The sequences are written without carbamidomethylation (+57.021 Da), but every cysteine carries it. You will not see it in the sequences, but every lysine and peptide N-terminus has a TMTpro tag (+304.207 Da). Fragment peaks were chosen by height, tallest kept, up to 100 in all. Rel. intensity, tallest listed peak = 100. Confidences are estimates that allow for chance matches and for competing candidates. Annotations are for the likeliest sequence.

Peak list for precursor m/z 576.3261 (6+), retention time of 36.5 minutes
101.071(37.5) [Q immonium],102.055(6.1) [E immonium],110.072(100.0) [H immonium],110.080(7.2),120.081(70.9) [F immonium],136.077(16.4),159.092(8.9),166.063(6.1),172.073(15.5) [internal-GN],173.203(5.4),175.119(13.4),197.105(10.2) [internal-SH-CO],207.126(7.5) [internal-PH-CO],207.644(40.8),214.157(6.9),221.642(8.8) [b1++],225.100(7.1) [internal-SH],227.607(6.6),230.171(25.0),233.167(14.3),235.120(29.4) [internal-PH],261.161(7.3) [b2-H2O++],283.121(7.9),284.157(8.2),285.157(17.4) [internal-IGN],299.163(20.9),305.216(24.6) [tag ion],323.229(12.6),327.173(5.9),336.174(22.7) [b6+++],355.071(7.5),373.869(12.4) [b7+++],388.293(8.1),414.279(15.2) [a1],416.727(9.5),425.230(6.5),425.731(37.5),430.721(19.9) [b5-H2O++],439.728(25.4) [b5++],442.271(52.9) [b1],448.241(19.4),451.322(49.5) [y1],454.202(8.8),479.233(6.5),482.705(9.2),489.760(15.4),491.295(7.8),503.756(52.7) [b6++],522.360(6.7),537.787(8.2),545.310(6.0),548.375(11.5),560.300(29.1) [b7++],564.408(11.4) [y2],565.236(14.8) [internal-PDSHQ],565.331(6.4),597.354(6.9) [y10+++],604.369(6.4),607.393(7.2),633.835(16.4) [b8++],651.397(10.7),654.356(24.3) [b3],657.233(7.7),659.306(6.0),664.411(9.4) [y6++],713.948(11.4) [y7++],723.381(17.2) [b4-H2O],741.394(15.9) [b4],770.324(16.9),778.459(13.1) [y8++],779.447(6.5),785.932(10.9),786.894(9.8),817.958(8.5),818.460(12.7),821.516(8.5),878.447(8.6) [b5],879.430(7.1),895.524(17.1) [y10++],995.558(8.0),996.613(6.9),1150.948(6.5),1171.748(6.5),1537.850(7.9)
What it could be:
  HPDSHQLFIGNLPHEVDKSELK 99%
PTMs: only the fixed ones | Precursor mass error: +2.8 ppm | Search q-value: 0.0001 | Taxon: Mus musculus

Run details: This sample is of Mus musculus origin. The sample: material: medial prefrontal cortex. For digestion, trypsin was used. The spectra were recorded on Orbitrap Fusion Lumos.